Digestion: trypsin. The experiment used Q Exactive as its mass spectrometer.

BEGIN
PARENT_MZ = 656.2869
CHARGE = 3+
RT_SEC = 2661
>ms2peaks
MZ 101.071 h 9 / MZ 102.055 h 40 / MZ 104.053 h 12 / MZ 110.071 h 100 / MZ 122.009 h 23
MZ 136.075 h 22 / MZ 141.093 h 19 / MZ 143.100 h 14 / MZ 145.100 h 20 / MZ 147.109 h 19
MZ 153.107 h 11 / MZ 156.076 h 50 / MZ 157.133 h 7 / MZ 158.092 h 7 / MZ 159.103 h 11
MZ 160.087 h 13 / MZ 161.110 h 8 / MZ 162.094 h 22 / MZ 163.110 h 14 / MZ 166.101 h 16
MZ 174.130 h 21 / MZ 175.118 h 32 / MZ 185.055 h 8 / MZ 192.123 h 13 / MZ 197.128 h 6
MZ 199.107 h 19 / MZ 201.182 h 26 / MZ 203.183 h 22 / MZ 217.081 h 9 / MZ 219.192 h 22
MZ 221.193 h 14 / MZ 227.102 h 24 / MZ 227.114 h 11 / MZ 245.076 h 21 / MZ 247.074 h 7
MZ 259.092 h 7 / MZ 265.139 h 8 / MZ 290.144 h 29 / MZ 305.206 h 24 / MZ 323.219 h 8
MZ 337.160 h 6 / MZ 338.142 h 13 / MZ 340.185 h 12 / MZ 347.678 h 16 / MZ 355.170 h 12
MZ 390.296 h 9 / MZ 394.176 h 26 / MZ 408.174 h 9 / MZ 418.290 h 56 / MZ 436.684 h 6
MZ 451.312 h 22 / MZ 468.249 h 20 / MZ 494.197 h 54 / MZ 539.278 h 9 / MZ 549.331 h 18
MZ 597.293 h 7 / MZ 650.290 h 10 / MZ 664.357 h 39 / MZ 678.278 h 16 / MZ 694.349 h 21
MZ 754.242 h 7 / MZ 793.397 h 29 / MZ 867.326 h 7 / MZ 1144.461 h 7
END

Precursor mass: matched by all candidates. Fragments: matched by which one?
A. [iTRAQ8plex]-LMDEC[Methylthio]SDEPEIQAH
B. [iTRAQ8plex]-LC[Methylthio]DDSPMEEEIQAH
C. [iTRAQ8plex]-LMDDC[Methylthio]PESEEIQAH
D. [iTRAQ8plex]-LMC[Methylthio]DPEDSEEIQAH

A fits best.

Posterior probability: 0.99
Identified fragments: H immonium = 110.071, b1 = 418.290, y1 = 156.076, E immonium = 102.055, b3 = 664.357, y5-H2O 2+ = 290.144, b4 = 793.397, y6 = 694.349, y4 = 468.249, b2 = 549.331, y6 2+ = 347.678, y3-NH3 = 338.142, M immonium = 104.053, y3 = 355.170, int PEI = 340.185, y2 = 227.114, p-H2O 3+ = 650.290, Q immonium = 101.071, int PEIQA = 539.278, a1 = 390.296, b7 = 1144.461, y5 = 597.293, y3-H2O = 337.160